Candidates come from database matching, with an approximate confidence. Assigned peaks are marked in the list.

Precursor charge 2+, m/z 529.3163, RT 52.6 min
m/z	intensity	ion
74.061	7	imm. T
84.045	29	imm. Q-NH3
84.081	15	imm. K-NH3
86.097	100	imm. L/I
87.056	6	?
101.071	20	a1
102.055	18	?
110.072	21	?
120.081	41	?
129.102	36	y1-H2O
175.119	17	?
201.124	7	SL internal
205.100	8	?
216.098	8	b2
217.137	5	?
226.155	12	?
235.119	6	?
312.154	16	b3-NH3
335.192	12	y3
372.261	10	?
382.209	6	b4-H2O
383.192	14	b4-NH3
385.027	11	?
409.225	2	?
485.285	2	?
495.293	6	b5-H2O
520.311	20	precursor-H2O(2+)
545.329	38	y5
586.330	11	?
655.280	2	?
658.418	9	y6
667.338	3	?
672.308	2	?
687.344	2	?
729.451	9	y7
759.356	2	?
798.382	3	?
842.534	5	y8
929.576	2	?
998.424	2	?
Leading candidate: QSLALPLSTK
Estimated confidence: high
PTMs: none | Theoretical neutral mass: 1056.6179 Da | Matched intensity: 65% | Bond coverage: 5 of 9 | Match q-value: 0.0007 | From protein: E3 ubiquitin-protein ligase UHRF1 (Uhrf1, Q8VDF2) | Measured neutral mass: 1056.618 Da | Residues the ladder does not order: Q1-S2, P6-L7, S8-K10

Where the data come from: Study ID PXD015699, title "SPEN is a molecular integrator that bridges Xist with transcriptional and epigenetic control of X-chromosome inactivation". The material is from Mus musculus. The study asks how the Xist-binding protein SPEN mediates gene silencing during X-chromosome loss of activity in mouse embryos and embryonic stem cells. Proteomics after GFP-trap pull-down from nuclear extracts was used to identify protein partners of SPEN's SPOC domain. Recorded for this sample: material: nuclear extract; extract: GFP-trap immunoprecipitate. Proteins were cut into peptides with trypsin. Instrument: Q Exactive HF-X, HCD.